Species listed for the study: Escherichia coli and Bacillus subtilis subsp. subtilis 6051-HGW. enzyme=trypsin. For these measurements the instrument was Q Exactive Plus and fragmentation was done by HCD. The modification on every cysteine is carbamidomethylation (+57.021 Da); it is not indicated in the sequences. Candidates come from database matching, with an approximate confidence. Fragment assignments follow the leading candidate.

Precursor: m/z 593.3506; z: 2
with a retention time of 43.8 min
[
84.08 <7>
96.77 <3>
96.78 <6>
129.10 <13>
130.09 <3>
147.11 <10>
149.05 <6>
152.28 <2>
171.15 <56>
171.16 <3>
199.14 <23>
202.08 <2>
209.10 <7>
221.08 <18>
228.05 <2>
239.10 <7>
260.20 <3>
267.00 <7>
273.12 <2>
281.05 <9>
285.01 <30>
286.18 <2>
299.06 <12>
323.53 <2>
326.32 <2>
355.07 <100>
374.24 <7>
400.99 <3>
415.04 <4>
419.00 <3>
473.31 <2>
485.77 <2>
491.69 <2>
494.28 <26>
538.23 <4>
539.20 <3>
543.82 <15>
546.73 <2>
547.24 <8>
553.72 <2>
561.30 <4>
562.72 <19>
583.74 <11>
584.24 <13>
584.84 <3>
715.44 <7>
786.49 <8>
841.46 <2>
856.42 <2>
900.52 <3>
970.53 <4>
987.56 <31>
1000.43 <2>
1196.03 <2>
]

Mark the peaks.
K-NH3 immonium = 84.08 | y1-H2O = 129.10 | y1-NH3 = 130.09 | y1 = 147.11 | a2 = 171.15 | b2 = 199.14 | y2 = 260.20 | SNA internal = 273.12 | b3 = 286.18 | y3 = 374.24 | y4 = 473.31 | y9-NH3 2+ = 485.77 | y9 2+ = 494.28 | y10 2+ = 543.82 | prec-NH3 2+ = 584.84 | y6 = 715.44 | y7 = 786.49 | y8 = 900.52 | y9-NH3 = 970.53 | y9 = 987.56

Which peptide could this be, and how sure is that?
VVSNANKVNLK
Assignment confidence: 0.99

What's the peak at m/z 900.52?
For m/z 900.52, the assignment is y8: the last 8 residues (NANKVNLK), charge 1+.